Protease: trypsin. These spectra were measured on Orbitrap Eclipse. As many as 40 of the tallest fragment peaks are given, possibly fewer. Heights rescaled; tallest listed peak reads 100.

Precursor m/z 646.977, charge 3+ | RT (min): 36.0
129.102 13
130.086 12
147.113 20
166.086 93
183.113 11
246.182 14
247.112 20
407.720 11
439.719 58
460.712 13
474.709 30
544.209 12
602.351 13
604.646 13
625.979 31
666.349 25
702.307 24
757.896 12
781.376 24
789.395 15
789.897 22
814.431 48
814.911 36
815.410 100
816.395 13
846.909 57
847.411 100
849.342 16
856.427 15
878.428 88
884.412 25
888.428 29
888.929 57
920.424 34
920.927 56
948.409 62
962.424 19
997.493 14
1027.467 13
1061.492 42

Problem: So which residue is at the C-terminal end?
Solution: Lysine (K)

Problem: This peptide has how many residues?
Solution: 17 residues long.

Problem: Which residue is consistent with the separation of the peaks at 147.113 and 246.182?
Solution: Gap 99.069: valine (V), residue mass 99.068.

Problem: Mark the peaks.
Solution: 147.113 = y1 +K, 246.182 = y2 +V, 666.349 = y6, 781.376 = y7 +D, 878.428 = y8 +P, 439.719 = y8^2, 789.395 = y14^2, 846.909 = y15^2 +D, 920.424 = y16^2 +M(+15.99), 247.112 = b2 +VM(+15.99), 948.409 = b8, 474.709 = b8^2, 1061.492 = b9 +L, 129.102 = y1-18, 130.086 = y1-17, 602.351 = y6-64, 814.431 = y8-64, 407.720 = y8-64^2, 814.911 = y15-64^2, 888.428 = y16-64^2, 183.113 = b2-64, 884.412 = b8-64, 997.493 = b9-64, 789.897 = y14^2+i, 847.411 = y15^2+i, 888.929 = y16-64^2+i, 920.927 = y16^2+i

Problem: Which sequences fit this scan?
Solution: VM(+15.99)DTAREELPDTM(+15.99)TAVK
Chance of being right: 99%
Next best: nothing close

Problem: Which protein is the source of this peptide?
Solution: Transmembrane protein (KIW84_052098, A0A9D4WQU3, Pisum sativum), residues 116 to 132.

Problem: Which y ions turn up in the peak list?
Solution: y1, y2, y6, y7, y8, y14, y15 and y16.

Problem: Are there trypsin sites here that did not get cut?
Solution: Missed after R6; count 1.